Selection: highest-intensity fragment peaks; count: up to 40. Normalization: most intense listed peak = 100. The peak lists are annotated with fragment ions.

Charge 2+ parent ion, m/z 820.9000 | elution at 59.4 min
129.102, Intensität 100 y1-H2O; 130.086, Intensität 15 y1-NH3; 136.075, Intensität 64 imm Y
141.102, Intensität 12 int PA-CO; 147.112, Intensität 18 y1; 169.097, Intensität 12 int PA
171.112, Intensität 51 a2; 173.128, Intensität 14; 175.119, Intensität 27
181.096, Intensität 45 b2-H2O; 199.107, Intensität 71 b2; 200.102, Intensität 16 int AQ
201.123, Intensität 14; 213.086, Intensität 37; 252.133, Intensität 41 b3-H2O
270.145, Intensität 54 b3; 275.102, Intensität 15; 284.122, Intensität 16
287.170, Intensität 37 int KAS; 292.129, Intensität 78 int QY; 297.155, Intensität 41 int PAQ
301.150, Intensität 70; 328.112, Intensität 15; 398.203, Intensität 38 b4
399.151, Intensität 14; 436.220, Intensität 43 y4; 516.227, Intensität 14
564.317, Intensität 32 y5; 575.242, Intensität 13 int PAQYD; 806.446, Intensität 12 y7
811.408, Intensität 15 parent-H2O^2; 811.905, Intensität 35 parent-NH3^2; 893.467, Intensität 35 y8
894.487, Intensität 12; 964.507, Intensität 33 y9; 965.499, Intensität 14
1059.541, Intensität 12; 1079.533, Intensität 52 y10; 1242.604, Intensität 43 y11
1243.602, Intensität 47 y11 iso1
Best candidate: TPAQYDASELKASMK at M+1 - strong
Intensity explained: 79%

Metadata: Origin (species): Homo sapiens. Sample details: material: colon mucosa biopsy (sigmoid); clinical group: ulcerative colitis (non-inflamed tissue); method: nanoLC C18, Q Exactive Plus, positive DDA, label-free. Protease used: trypsin. How were the ions fragmented? By HCD.